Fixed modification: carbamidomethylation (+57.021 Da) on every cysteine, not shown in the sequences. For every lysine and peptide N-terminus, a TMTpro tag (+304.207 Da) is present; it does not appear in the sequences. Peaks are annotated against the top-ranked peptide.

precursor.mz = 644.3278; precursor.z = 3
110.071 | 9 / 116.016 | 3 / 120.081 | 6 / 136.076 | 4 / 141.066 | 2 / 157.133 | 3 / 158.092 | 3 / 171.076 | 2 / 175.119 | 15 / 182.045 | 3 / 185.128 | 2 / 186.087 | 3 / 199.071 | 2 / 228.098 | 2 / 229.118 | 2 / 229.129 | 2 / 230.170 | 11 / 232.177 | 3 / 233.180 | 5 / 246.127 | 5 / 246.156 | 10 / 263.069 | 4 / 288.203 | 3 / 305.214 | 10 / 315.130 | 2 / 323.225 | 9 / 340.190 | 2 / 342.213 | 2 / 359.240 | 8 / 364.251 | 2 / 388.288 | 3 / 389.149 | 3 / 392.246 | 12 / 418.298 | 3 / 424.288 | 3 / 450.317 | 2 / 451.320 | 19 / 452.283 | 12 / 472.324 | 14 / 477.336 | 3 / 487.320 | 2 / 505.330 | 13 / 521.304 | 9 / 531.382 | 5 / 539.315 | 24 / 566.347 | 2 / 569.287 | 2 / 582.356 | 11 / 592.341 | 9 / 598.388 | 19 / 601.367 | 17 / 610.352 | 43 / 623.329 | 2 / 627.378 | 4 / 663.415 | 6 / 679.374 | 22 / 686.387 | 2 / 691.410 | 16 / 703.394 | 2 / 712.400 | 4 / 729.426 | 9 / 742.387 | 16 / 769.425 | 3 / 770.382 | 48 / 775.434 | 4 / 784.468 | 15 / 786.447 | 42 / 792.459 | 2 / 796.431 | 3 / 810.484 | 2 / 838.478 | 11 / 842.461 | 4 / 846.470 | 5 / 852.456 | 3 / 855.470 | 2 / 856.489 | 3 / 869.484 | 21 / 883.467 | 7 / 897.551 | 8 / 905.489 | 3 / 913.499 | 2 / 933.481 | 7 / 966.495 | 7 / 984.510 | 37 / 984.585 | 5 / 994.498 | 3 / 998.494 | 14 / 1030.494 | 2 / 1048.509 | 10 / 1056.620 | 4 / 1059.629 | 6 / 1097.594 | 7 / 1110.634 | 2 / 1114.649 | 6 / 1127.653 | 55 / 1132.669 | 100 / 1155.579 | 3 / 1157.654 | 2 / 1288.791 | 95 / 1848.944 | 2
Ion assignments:
175.119: y1 +R
246.156: y2 +A
359.240: y3 +L
472.324: y4 +L
601.367: y5 +E
729.426: y6 +Q
786.447: y7 +G
933.481: y8 +M[+15.9949]
1048.509: y9 +D
452.283: b1 +F
539.315: b2 +S
610.352: b3 +A
770.382: b4 +C
883.467: b5 +I
998.494: b6 +D
158.092: y1-NH3
229.129: y2-NH3
342.213: y3-NH3
712.400: y6-NH3
769.425: y7-NH3
869.484: y8-CH4SO
984.510: y9-CH4SO
1030.494: y9-H2O
1097.594: y10-CH4SO
521.304: b2-H2O
592.341: b3-H2O
424.288: a1
582.356: a3
742.387: a4
855.470: a5
315.130: int GQE
389.149: int CID
120.081: imm. F
305.214: cleaved tag
Proposed sequence: FSACIDM[+15.9949]GQELLAR - near certain
Modifications: oxidation on M7
Backbone bonds with an ion: 13 of 13
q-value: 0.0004
Protein match: Spectrin beta chain, non-erythrocytic 2 (Sptbn2, Q9QWN8)
Precursor neutral mass: 1929.962 Da

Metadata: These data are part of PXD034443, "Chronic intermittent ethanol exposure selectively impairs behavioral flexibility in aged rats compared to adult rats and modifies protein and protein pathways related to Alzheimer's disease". Sample organism: Rattus norvegicus. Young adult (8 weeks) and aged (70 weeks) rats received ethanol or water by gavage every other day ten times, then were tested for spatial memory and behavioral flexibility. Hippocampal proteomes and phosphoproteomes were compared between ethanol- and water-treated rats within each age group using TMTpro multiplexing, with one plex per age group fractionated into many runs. Recorded for this sample: material: hippocampus; time: young adult (8 weeks old at start); tmt mix: ethanol gavage and water gavage rats; fraction: 1. Digestion was done with trypsin. The mass spectrometer used for acquisition was Q Exactive HF.